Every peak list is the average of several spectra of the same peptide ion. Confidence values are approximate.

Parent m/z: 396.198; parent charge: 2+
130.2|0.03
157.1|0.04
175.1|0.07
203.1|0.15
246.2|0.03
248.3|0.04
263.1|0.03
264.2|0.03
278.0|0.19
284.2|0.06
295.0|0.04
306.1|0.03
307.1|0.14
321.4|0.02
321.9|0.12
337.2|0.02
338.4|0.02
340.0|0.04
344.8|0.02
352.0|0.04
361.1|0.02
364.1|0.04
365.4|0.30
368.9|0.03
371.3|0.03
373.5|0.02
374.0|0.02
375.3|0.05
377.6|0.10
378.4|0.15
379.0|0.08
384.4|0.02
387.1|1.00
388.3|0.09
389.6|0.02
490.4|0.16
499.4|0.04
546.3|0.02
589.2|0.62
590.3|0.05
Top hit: TTVDEAR
Probability: 98%
Lower-ranked matches: none in contention
Bond coverage: 4 of 6 | From protein: Large ribosomal subunit protein mL67 (mhr1, O60147) | Protein positions: 169-175 | Organism: Schizosaccharomyces pombe
Assignments: y(2) (246.2); y(3) (375.3); y(4) (490.4); y(5) (589.2); b(2) (203.1); b(5) (546.3); y(1)-H2O (157.1); b(3)-H2O (284.2); precursor-H2O^2 (387.1); y(5) 13C (590.3)

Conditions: The sample originates from Schizosaccharomyces pombe. Which fragmentation method? CID. Expect fragment mass errors of up to 0.5 m/z.